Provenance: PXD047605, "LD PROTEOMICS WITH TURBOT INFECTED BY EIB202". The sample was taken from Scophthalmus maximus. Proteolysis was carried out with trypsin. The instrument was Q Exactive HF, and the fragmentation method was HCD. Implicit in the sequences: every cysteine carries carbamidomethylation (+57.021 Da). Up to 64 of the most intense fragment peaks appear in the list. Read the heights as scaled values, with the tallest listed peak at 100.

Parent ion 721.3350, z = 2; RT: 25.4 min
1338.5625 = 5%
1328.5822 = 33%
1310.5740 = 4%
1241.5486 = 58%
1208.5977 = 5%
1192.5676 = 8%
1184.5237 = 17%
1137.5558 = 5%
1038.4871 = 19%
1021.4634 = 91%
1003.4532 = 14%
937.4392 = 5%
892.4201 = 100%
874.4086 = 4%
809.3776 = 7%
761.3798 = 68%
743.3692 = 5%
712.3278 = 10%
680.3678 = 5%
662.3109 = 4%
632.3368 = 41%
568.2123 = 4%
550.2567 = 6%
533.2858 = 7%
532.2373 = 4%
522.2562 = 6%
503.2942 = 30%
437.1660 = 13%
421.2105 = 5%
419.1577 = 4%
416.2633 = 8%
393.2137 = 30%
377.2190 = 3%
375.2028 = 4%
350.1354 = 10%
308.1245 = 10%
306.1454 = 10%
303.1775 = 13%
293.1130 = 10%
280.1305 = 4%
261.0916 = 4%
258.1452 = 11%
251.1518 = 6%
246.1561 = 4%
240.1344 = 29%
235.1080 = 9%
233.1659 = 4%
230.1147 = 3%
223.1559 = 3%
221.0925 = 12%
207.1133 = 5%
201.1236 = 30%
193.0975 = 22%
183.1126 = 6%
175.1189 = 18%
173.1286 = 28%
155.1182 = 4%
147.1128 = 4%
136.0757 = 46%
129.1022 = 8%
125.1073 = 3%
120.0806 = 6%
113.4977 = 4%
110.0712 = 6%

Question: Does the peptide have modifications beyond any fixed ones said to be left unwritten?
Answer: None to report.

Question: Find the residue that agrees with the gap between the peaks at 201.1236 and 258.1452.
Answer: A gap of 57.0216 fits glycine (G), residue mass 57.0215.

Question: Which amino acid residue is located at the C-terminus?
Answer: Arginine (R).

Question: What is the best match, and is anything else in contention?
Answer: LSGYEMEESIQR, probability 99%

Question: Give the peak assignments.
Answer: 136.0757 -> imm. Y | 173.1286 -> a2 | 175.1189 -> y1 | 183.1126 -> b2-H2O | 193.0975 -> internal GY-CO | 201.1236 -> b2 | 221.0925 -> internal GY | 240.1344 -> b3-H2O | 258.1452 -> b3 | 261.0916 -> internal EM | 293.1130 -> internal YE | 303.1775 -> y2 | 308.1245 -> internal SGY | 350.1354 -> internal GYE | 393.2137 -> a4 | 416.2633 -> y3 | 421.2105 -> b4 | 437.1660 -> internal SGYE | 503.2942 -> y4 | 522.2562 -> a5 | 532.2373 -> b5-H2O | 550.2567 -> b5 | 632.3368 -> y5 | 712.3278 -> precursor-H2O²⁺ | 743.3692 -> y6-H2O | 761.3798 -> y6 | 874.4086 -> y7-H2O | 892.4201 -> y7 | 1003.4532 -> y8-H2O | 1021.4634 -> y8 | 1184.5237 -> y9 | 1241.5486 -> y10 | 1310.5740 -> y11-H2O | 1328.5822 -> y11
Probably mixed in: YAAVTQFEATDAR (2+), giving 235.1080 -> b2 | 246.1561 -> y2 | 306.1454 -> b3 | 662.3109 -> y6 | 809.3776 -> y7 | 937.4392 -> y8 | 1038.4871 -> y9 | 1137.5558 -> y10 | 1208.5977 -> y11